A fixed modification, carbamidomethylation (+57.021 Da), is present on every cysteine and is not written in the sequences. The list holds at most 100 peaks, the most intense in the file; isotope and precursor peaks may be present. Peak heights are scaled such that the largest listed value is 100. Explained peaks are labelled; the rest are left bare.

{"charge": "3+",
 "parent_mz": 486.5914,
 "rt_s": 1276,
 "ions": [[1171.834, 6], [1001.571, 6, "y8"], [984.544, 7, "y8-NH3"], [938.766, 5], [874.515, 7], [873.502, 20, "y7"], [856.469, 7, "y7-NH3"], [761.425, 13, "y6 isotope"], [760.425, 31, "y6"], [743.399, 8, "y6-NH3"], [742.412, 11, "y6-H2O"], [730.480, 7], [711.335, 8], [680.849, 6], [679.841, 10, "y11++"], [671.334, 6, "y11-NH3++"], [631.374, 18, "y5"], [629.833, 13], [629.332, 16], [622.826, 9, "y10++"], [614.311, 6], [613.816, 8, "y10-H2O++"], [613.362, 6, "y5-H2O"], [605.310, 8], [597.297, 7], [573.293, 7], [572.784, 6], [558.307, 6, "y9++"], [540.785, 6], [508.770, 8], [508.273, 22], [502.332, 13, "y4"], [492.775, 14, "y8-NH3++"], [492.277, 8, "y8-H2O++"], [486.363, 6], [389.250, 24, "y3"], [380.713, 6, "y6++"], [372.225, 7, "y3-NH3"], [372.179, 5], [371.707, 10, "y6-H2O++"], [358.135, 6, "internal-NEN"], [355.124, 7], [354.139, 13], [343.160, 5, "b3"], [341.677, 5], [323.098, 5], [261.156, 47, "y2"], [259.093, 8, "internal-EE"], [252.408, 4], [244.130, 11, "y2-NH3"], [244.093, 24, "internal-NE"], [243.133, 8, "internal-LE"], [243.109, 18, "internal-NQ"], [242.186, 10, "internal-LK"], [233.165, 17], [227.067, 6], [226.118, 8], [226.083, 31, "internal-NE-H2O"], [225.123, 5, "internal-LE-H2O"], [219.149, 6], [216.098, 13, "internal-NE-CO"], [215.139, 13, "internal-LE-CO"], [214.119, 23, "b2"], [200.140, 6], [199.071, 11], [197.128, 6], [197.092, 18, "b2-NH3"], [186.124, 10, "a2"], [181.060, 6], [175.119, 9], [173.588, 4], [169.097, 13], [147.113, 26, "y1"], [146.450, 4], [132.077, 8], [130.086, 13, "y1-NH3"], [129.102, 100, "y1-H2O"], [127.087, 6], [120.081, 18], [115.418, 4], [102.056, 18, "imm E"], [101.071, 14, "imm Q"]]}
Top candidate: VNENQLEELKNK [99%]
Modifications: none | Theoretical neutral mass: 1456.7522 Da | Bonds covered: 11 of 11 | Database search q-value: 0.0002 | Protein: Complement C1q-like protein 4 (C1QL4, B9EPU5)

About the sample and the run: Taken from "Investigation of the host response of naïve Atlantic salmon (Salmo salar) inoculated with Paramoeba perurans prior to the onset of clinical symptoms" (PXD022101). Sample: Salmo salar. Conditions of this sample: material: blood serum. Digested with trypsin. Setup: Q Exactive, HCD.